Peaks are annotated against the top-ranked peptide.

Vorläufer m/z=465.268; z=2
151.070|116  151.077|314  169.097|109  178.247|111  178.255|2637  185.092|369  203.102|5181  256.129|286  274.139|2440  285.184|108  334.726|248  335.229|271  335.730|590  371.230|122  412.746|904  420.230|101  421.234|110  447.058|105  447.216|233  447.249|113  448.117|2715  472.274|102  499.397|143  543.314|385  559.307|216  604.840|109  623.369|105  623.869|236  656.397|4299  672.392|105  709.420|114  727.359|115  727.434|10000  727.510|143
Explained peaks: 203.102 (y2 +PS), 274.139 (y3 +A), 559.307 (y6 +TAL), 672.392 (y7 +I), 371.230 (b3 +KEI), 472.274 (b4 +T), 543.314 (b5 +A), 656.397 (b6 +L), 727.434 (b7 +A), 412.746 (b8++ +P), 185.092 (y2-H2O), 256.129 (y3-H2O), 709.420 (b7-H2O), 169.097 (int AP)
Peptide call: KEITALAPS
Confidence in the match: very strong
Alternative assignments: none
Mods: none; Molecular formula: C41H72N10O14; Monoisotopic mass: 928.5229 Da; Matched intensity: 74%; Cleavages seen: 7 of 8; Residues whose order the peaks leave open: K1-E2

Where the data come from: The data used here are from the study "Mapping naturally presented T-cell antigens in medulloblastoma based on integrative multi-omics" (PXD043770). Species: Homo sapiens. The peptides were not produced by a protease digestion step. The mass spectrometer used was Orbitrap Fusion Lumos, with CID as the fragmentation method.